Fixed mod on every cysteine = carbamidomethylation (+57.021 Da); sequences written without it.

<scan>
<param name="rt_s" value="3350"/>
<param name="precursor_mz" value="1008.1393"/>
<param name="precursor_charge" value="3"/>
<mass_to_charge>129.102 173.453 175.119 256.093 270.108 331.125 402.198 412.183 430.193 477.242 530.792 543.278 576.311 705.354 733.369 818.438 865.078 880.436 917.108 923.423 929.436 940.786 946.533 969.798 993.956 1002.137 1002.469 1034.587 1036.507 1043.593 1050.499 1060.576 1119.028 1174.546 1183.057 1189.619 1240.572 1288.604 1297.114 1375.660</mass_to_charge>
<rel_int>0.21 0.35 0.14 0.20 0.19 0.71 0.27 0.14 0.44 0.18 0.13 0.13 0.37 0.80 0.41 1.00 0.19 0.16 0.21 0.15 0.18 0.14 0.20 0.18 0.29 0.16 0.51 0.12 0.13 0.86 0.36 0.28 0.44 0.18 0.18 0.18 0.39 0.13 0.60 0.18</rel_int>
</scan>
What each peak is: 175.119 -> y1, 477.242 -> y4, 576.311 -> y5, 705.354 -> y6, 818.438 -> y7, 946.533 -> y8, 1060.576 -> y9, 530.792 -> y9^2, 1189.619 -> y10, 733.369 -> y12^2, 929.436 -> y15^2, 993.956 -> y16^2, 1050.499 -> y17^2, 1119.028 -> y18^2, 1183.057 -> y19^2, 1240.572 -> y20^2, 1297.114 -> y21^2, 917.108 -> y23^3, 940.786 -> y24^3, 969.798 -> y25^3, 331.125 -> b4, 430.193 -> b5, 543.278 -> b6, 923.423 -> b9, 1036.507 -> b10, 1174.546 -> y19-17^2, 1288.604 -> y21-17^2, 256.093 -> b3-18, 412.183 -> b5-18, 402.198 -> a5, 1002.137 -> parent-18^3, 1002.469 -> parent-17^3
Top candidate: DSAGVLDQHIENYDFEENKIEVNSTR
Match confidence: very high, 99%
Modified residues: none
Theoretical neutral mass: 3021.3952 Da
Explained intensity: 81%
Cleavages seen: 20 of 25
Residues the ladder does not order: N12-D14, F15-E16, N23-T25

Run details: Species in the dataset: Sulfurospirillum multivorans and Sulfurospirillum cavolei NBRC 109482. The sample: material: cells; extract: crude extract, short SDS gel cleanup. Enzyme used for proteolysis: trypsin. Recorded with HCD fragmentation (instrument: Orbitrap Fusion).